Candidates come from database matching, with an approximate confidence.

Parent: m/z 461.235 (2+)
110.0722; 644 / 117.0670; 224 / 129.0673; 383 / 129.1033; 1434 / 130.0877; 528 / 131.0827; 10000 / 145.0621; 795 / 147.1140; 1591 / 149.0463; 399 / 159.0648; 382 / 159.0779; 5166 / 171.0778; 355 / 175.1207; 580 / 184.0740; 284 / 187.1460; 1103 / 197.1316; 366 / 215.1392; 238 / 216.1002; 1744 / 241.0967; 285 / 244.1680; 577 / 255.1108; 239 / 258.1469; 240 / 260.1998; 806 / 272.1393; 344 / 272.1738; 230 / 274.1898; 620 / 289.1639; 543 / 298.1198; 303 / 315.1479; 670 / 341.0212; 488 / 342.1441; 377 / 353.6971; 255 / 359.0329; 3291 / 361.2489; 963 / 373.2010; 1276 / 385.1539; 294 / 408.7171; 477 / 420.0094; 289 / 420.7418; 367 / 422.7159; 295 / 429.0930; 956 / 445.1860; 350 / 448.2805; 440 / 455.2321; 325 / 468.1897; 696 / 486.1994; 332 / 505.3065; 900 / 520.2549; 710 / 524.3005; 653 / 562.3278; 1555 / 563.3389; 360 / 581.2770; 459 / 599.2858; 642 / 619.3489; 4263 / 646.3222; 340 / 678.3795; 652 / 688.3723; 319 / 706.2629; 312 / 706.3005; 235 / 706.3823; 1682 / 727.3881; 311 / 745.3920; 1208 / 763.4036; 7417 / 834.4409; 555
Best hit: SAGSGGGSTLK
Confidence: 0.99
Molecular formula: C36H64N12O16; Backbone bonds with an ion: 10 of 10; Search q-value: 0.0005; Taxon: Drosophila melanogaster; Order not fixed by the main ion series: none
Identified fragments:
m/z 147.1140: y1 +K
m/z 260.1998: y2 +L
m/z 361.2489: y3 +T
m/z 448.2805: y4 +S
m/z 505.3065: y5 +G
m/z 562.3278: y6 +G
m/z 619.3489: y7 +G
m/z 706.3823: y8 +S
m/z 353.6971: y8 2+
m/z 763.4036: y9 +G
m/z 834.4409: y10 +A
m/z 159.0779: b2 +SA
m/z 216.1002: b3 +G
m/z 129.1033: y1-H2O
m/z 130.0877: y1-NH3
m/z 688.3723: y8-H2O
m/z 745.3920: y9-H2O
m/z 373.2010: y9-H2O 2+
m/z 408.7171: y10-H2O 2+
m/z 342.1441: b5-H2O
m/z 131.0827: a2
m/z 117.0670: int. GS-CO
m/z 129.0673: int. AG
m/z 145.0621: int. GS

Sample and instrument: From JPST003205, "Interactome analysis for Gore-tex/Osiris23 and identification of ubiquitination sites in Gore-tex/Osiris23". Sample from Drosophila melanogaster. Sample details: strain: Schneider 2 (S2) cells; material: cultured cells; medium: Sf-900II serum-free medium. Proteolysis: trypsin.